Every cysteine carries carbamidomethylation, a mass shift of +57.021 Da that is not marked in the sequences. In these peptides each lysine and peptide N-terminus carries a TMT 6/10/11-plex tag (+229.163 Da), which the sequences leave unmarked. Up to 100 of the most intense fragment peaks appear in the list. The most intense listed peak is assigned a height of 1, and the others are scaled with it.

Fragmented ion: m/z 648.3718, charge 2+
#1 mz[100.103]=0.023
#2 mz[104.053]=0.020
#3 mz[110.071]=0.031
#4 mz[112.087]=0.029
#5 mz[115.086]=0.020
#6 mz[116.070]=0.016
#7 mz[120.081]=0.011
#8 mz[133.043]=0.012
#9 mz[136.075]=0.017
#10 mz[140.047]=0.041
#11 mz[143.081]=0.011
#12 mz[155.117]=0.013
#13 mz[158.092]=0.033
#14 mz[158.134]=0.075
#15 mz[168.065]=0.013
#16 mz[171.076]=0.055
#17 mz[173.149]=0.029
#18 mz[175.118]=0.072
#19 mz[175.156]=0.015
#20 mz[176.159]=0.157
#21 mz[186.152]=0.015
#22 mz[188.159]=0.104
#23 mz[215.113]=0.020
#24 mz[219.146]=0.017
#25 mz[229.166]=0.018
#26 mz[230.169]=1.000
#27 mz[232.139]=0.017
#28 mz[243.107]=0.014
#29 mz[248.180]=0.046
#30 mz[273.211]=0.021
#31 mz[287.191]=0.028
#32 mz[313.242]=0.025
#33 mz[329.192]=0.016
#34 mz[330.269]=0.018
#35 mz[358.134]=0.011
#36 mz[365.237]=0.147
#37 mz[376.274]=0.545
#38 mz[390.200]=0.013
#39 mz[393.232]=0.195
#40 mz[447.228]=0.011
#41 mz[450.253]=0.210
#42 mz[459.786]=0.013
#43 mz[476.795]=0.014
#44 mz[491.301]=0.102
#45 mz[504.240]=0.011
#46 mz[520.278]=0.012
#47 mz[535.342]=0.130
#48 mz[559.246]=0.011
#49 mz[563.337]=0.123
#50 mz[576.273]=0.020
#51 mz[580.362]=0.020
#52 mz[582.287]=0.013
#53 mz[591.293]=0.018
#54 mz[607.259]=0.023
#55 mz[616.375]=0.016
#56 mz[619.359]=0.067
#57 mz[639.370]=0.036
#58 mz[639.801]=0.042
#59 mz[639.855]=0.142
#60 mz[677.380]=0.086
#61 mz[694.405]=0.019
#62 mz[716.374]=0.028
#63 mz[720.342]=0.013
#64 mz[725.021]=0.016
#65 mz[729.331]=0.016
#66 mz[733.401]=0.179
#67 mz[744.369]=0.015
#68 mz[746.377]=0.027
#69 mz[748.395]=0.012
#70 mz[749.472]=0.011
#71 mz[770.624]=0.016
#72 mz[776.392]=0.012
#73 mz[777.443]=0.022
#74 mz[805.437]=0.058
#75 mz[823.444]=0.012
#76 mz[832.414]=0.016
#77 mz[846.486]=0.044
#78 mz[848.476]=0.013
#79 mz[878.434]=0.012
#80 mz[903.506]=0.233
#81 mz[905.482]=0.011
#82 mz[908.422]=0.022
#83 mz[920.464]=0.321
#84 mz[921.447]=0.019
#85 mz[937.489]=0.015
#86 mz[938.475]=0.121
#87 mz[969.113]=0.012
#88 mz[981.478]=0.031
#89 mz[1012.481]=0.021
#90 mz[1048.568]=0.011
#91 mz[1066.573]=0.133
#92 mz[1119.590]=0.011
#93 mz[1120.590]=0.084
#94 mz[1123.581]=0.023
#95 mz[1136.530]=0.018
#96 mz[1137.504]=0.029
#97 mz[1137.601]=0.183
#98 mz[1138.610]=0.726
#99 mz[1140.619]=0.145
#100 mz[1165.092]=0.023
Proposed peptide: YGINQDK (99%)
Chemical formula: C52[13C]8H96N12[15N]2O17 | Mass error: +0.3 ppm | Explained intensity: 54% | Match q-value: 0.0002
Ions assigned: Y immonium 136.075 | whole tag 230.169 | internal-NQD 358.134 | a1 365.237 | y1 376.274 | b1 393.232 | b2 450.253 | y2 491.301 | a3 535.342 | b3 563.337 | y3 619.359 | precursor-H2O^2 639.370 | precursor-NH3^2 639.855 | b4 677.380 | y4-NH3 716.374 | y4 733.401 | a5 777.443 | b5 805.437 | y5 846.486 | y6 903.506 | b6 920.464

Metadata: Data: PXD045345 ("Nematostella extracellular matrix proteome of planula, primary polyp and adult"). The sample is from Nematostella vectensis. The proteins underwent trypsin digestion. Instrument: Q Exactive.